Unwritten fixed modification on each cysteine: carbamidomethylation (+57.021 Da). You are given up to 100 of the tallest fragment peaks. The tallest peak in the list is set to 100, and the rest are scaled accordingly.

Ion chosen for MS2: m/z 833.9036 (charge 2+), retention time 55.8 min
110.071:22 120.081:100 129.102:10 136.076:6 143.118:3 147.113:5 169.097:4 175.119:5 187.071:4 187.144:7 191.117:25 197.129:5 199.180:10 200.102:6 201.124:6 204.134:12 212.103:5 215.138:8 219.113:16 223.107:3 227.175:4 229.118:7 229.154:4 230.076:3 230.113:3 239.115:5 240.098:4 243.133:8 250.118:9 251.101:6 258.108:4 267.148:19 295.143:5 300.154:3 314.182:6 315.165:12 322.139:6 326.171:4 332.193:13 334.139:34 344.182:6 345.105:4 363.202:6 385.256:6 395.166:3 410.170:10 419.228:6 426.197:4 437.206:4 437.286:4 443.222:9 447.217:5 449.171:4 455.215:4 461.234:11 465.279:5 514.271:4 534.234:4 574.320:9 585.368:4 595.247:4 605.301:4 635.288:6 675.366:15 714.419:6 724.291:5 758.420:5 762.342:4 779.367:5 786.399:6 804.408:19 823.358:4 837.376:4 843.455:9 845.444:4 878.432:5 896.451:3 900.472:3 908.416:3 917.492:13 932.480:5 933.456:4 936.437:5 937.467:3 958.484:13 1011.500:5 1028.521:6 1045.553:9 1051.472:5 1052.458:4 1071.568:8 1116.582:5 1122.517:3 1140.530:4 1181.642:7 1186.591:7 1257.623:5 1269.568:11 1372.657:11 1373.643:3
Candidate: FFDADLDEESIRPI 50%; or FFDADLDEESIRPL 50%
The sequence fits with Ile and with Leu.
Annotated peaks for the leading candidate:
y2: 229.154
y3: 385.256
y5: 585.368
y6: 714.419
y7: 843.455
y8: 958.484
y9: 1071.568
y10: 1186.591
y11: 1257.623
y12: 1372.657
b2: 295.143
b3: 410.170
a2: 267.148
int ADL: 300.154
int FDA: 334.139
imm. F: 120.081

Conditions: Proteins were subjected to digestion with trypsin. Instrument used: Q Exactive. Fragmentation used: HCD.